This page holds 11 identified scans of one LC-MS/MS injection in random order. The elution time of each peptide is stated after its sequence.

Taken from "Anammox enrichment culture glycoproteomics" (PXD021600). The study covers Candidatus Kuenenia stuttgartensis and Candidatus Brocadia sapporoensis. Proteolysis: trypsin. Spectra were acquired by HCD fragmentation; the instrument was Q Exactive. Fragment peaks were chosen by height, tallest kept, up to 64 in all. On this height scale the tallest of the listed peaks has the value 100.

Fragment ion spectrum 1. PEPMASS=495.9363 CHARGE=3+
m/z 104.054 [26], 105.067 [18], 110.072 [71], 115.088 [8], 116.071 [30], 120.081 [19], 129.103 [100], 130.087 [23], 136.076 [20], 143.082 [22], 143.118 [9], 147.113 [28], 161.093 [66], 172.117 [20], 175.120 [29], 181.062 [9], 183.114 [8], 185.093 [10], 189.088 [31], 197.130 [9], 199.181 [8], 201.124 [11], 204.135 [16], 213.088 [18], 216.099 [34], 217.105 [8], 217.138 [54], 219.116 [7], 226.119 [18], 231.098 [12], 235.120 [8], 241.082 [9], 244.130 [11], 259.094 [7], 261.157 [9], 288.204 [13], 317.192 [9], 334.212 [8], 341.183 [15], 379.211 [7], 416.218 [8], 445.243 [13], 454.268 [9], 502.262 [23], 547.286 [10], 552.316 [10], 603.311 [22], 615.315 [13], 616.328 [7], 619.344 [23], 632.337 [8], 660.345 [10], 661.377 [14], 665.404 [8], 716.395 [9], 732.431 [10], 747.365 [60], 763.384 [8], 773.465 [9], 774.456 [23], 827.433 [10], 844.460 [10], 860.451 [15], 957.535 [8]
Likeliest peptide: TSPDKIQITGPSNK, 99%
Fragment ions: 129.103 y1-H2O, 130.087 y1-NH3, 147.113 y1, 161.093 a2, 189.088 b2, 244.130 y2-NH3, 261.157 y2, 341.183 internal PDK, 445.243 y4, 454.268 internal PDKI, 502.262 y5, 603.311 y6, 716.395 y7, 827.433 y8-NH3, 844.460 y8, 957.535 y9
RT: 27.5 min

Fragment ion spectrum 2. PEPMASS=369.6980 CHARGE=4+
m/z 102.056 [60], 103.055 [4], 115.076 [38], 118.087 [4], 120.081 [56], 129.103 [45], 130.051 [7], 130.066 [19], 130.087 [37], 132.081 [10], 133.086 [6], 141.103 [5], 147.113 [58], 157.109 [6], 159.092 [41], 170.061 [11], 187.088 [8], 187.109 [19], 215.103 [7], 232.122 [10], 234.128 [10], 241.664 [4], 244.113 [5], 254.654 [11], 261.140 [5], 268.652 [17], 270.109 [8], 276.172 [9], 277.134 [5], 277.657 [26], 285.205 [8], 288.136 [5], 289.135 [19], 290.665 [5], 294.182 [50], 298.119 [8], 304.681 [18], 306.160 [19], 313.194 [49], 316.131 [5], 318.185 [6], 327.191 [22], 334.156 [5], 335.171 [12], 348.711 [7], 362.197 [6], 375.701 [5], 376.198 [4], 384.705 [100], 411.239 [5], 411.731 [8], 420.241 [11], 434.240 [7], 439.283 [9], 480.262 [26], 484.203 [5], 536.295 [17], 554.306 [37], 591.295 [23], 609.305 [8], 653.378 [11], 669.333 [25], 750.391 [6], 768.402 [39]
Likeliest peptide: RKPGDVDVEWFK, 99%
Fragment ions: 102.056 imm E, 120.081 imm F, 129.103 y1-H2O, 130.087 y1-NH3, 147.113 y1, 159.092 imm W, 187.109 internal DV-CO, 215.103 internal DV, 232.122 y3-NH3²⁺, 268.652 b5-H2O²⁺, 270.109 internal PGD, 276.172 y2-H2O, 277.657 b5²⁺, 285.205 b2, 288.136 internal EW-CO, 294.182 y2, 298.119 internal EW-H2O, 306.160 internal WF-CO, 316.131 internal EW, 318.185 b6-H2O²⁺, 327.191 b6²⁺, 334.156 internal WF, 375.701 b7-H2O²⁺, 384.705 b7²⁺, 434.240 b8²⁺, 439.283 b4, 480.262 y3, 484.203 internal PGDVD, 536.295 b5-H2O, 554.306 b5, 591.295 y4-H2O, 609.305 y4, 653.378 b6, 750.391 b7-H2O, 768.402 b7
RT: 50.2 min

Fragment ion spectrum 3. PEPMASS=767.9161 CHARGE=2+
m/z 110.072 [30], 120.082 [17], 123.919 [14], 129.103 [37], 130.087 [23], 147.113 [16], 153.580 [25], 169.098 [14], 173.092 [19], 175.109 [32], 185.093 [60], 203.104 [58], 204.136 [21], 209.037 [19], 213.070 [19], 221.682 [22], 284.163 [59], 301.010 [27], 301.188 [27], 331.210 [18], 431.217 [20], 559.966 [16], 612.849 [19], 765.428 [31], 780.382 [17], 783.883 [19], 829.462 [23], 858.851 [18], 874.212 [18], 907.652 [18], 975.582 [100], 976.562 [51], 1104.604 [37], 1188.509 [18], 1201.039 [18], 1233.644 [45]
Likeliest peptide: TTVEEPIHIRPDK, 99%
Fragment ions: 110.072 imm H, 129.103 y1-H2O, 130.087 y1-NH3, 147.113 y1, 175.109 a2, 185.093 b2-H2O, 203.104 b2, 284.163 b3-H2O, 431.217 b4, 765.428 y6, 975.582 y8, 1104.604 y9, 1233.644 y10
RT: 32.3 min

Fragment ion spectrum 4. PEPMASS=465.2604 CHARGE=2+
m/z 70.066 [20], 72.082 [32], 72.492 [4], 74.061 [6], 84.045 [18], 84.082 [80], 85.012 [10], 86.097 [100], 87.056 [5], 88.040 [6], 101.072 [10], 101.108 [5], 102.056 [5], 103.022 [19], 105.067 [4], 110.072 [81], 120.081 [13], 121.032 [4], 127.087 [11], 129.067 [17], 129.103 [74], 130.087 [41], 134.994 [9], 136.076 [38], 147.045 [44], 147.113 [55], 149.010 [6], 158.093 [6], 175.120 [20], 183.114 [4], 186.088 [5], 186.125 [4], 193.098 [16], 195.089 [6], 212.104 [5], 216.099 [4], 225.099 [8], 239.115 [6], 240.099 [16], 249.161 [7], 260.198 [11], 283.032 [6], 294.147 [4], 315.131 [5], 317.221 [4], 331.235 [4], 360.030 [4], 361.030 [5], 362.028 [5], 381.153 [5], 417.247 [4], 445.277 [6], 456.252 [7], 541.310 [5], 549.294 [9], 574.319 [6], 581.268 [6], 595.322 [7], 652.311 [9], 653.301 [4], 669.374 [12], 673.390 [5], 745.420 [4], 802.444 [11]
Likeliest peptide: QQVENAIK, 99%
Fragment ions: 72.082 imm V, 84.045 imm E-H2O, 84.082 imm K-NH3, 86.097 imm L/I, 87.056 imm N, 101.072 a1, 101.108 imm K, 102.056 imm E, 129.103 y1-H2O, 130.087 y1-NH3, 147.113 y1, 239.115 b2-H2O, 240.099 b2-NH3, 260.198 y2, 315.131 internal ENA, 331.235 y3, 445.277 y4, 456.252 prec-H2O²⁺, 574.319 y5, 581.268 b5-H2O, 652.311 b6-H2O, 673.390 y6
RT: 12.1 min

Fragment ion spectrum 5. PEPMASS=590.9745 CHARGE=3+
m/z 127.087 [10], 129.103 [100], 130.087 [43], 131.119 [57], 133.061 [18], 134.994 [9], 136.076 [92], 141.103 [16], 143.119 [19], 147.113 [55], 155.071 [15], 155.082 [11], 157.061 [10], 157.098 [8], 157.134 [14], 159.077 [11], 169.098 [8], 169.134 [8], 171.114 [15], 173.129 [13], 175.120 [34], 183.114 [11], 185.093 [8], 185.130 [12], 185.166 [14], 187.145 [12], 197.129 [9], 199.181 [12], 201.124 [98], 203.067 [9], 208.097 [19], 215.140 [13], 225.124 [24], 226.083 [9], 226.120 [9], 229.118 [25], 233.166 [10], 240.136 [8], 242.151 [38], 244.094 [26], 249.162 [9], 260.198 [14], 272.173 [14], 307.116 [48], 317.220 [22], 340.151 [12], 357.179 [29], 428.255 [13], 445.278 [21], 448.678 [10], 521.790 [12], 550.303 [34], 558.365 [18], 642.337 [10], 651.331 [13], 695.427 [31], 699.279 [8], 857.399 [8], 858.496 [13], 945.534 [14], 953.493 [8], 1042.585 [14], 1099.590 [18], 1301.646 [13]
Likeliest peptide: LQDISDGPSYHIQGLK, 99%
Fragment ions: 129.103 y1-H2O, 130.087 y1-NH3, 136.076 imm Y, 147.113 y1, 225.124 b2-NH3, 242.151 b2, 260.198 y2, 317.220 y3, 340.151 b3-NH3, 357.179 b3, 428.255 y4-NH3, 445.278 y4, 521.790 y9²⁺, 550.303 y10²⁺, 558.365 y5, 651.331 y12²⁺, 695.427 y6, 858.496 y7, 1042.585 y9, 1099.590 y10, 1301.646 y12
RT: 58.8 min

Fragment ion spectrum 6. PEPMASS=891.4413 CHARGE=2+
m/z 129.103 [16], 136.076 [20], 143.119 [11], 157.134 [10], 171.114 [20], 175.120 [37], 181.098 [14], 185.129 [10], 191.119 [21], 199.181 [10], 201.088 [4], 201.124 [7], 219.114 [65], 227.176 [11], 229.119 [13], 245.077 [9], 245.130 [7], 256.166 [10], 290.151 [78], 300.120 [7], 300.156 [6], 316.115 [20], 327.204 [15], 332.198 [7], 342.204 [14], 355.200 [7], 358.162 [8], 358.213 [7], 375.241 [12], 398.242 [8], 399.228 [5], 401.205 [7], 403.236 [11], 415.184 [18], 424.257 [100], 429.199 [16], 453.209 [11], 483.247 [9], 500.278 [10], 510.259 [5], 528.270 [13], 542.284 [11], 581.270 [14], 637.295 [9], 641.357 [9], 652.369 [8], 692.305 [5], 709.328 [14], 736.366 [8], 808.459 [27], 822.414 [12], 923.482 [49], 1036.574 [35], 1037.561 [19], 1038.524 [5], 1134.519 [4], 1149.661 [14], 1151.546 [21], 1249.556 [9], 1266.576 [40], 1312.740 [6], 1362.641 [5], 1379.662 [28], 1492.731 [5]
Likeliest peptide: FAALLDNNTLQQYDR, 90%
Fragment ions: 136.076 imm Y, 175.120 y1, 191.119 a2, 219.114 b2, 256.166 internal AAL, 290.151 b3, 342.204 internal LLD, 375.241 a4, 403.236 b4, 453.209 y3, 581.270 y4, 692.305 y5-NH3, 709.328 y5, 822.414 y6, 1134.519 y9-NH3, 1151.546 y9, 1249.556 y10-NH3, 1266.576 y10, 1362.641 y11-NH3, 1379.662 y11
RT: 80.4 min

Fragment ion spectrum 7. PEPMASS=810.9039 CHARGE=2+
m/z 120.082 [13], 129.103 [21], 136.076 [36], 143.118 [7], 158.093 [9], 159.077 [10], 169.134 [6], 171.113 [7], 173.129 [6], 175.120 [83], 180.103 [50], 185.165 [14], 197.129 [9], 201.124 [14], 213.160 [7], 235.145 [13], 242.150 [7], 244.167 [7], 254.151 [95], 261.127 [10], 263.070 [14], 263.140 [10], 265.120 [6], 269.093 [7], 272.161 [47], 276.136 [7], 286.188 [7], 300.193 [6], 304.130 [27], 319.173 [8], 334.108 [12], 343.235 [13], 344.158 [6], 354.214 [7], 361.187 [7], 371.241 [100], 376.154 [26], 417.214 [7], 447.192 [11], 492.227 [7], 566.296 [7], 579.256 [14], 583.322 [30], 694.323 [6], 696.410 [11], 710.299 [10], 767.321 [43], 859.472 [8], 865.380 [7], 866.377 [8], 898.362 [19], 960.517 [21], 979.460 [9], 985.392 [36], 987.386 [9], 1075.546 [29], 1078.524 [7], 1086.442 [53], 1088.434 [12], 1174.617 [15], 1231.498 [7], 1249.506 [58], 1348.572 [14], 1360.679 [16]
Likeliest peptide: LM[Oxidation]DAVDTYIPDPVR, 99%
Fragment ions: 136.076 imm Y, 158.093 y1-NH3, 175.120 y1, 197.129 b2-CH4SO, 261.127 b2, 334.108 internal M[Oxidation]DA, 354.214 y3-NH3, 371.241 y3, 376.154 b3, 447.192 b4, 566.296 y5-NH3, 583.322 y5, 696.410 y6, 859.472 y7, 960.517 y8, 1075.546 y9, 1174.617 y10, 1360.679 y12
Likely co-fragmented peptide: ASIVYTSMGMSMADR [z=2] - 159.077 b2, 272.161 b3, 361.187 y3, 492.227 y4, 579.256 y5, 710.299 y6, 767.321 y7, 898.362 y8, 985.392 y9, 1086.442 y10, 1249.506 y11, 1348.572 y12
RT: 75.7 min

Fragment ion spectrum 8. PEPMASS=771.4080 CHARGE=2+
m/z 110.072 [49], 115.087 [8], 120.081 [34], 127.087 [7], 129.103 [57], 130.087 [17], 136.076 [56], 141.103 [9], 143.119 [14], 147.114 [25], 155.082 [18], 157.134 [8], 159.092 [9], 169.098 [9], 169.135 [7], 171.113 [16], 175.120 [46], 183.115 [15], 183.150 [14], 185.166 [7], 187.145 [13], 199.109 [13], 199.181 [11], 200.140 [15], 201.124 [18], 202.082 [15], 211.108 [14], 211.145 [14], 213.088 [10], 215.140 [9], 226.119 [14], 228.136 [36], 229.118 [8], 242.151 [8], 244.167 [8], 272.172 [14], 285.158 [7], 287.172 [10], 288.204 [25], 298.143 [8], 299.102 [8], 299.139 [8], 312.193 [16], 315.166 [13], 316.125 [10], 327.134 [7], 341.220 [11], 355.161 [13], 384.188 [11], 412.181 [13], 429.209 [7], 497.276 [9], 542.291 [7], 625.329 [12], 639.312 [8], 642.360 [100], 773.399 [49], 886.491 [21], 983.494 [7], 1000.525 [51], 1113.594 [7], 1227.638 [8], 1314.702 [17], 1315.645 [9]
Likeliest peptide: LNSGGINLMPQEIR, 90%
Fragment ions: 143.119 internal GI-CO, 171.113 internal GI, 175.120 y1, 200.140 a2, 202.082 internal NS, 211.108 b2-NH3, 226.119 internal PQ, 228.136 b2, 285.158 internal GIN, 287.172 a3, 288.204 y2, 298.143 b3-NH3, 315.166 b3, 316.125 internal NSGG, 341.220 internal INL, 355.161 b4-NH3, 412.181 b5-NH3, 429.209 b5, 542.291 b6, 625.329 y5-NH3, 639.312 b7-NH3, 642.360 y5, 773.399 y6, 886.491 y7, 983.494 y8-NH3, 1000.525 y8, 1113.594 y9, 1227.638 y11, 1314.702 y12
RT: 70.3 min

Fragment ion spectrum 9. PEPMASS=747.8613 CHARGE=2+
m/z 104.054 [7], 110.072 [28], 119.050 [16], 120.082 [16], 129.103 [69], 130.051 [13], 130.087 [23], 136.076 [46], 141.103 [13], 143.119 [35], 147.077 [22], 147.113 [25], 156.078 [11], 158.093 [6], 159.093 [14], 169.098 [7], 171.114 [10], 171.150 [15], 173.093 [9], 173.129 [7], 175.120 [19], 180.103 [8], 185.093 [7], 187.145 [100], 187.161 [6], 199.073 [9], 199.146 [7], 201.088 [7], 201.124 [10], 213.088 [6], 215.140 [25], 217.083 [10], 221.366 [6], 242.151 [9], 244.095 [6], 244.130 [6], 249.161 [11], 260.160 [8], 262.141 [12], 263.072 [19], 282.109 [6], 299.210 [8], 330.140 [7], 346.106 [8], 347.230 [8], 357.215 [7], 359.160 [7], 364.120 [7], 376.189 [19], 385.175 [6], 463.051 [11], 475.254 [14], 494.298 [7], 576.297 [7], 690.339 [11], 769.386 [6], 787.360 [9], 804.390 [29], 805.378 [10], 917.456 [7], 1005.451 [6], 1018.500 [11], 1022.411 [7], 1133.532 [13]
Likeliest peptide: TLM[Oxidation]DTINNTVNDK, 99%
Fragment ions: 104.054 imm M, 129.103 y1-H2O, 130.087 y1-NH3, 147.113 y1, 187.145 a2, 215.140 b2, 244.130 y2-H2O, 262.141 y2, 330.140 internal NNT, 346.106 internal M[Oxidation]DT-H2O, 359.160 y3-NH3, 364.120 internal M[Oxidation]DT, 376.189 y3, 475.254 y4, 576.297 y5, 690.339 y6, 787.360 b7-H2O, 804.390 y7, 805.378 b7, 917.456 y8, 1018.500 y9, 1133.532 y10
RT: 51.1 min

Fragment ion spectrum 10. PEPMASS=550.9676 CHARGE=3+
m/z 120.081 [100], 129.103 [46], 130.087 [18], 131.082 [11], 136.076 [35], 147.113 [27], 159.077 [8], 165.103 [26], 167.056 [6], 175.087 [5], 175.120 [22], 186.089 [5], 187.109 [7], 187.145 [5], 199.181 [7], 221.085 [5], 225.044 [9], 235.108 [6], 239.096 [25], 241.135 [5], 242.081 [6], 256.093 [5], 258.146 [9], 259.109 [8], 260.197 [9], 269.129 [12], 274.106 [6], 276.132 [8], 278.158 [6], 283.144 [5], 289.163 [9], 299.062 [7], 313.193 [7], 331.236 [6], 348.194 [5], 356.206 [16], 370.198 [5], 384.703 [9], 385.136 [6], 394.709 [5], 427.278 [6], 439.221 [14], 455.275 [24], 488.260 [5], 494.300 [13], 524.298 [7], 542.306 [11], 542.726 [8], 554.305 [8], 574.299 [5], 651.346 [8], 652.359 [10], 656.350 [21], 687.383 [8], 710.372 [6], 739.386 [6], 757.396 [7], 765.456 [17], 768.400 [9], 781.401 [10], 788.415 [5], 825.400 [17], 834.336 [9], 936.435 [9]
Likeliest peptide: RQAVSNTEGTIYAIK, 99%
Fragment ions: 129.103 y1-H2O, 130.087 y1-NH3, 136.076 imm Y, 147.113 y1, 258.146 internal AVS, 260.197 y2, 331.236 y3, 348.194 internal IYA, 356.206 b3, 370.198 b7-H2O²⁺, 427.278 a4, 455.275 b4, 494.300 y4, 524.298 b5-H2O, 542.306 b5, 656.350 b6, 739.386 b7-H2O, 757.396 b7, 765.456 y7
RT: 37.6 min

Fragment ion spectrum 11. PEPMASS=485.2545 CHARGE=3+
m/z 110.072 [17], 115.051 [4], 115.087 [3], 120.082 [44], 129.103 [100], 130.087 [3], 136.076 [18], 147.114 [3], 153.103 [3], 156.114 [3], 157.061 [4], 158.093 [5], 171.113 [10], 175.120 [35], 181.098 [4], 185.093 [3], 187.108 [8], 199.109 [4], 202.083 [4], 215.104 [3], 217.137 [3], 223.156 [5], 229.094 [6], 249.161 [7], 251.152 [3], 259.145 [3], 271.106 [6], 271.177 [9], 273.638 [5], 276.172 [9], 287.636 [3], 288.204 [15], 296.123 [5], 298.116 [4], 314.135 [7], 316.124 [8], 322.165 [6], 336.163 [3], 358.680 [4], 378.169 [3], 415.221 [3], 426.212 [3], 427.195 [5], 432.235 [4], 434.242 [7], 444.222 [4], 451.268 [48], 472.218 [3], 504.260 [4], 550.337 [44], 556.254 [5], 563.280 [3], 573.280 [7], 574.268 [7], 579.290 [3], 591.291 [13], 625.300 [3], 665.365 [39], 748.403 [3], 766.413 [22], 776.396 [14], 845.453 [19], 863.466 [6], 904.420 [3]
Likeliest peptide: FKGGNSPTDVYLR, 95%
Fragment ions: 115.051 internal GG, 120.082 imm F, 136.076 imm Y, 158.093 y1-NH3, 171.113 internal PT-CO, 175.120 y1, 181.098 internal PT-H2O, 185.093 internal SP, 187.108 internal DV-CO, 199.109 internal PT, 202.083 internal NS, 215.104 internal DV, 229.094 internal GGN, 259.145 b2-NH3, 271.177 y2-NH3, 276.172 b2, 287.636 b6-NH3²⁺, 288.204 y2, 296.123 internal PTD-H2O, 314.135 internal PTD, 316.124 internal GGNS, 336.163 b7-NH3²⁺, 378.169 internal DVY, 432.235 y7²⁺, 434.242 y3-NH3, 451.268 y3, 504.260 b5, 550.337 y4, 573.280 b6-H2O, 574.268 b6-NH3, 591.291 b6, 665.365 y5, 748.403 y6-H2O, 766.413 y6, 845.453 y7-H2O, 863.466 y7, 904.420 b9
RT: 39.6 min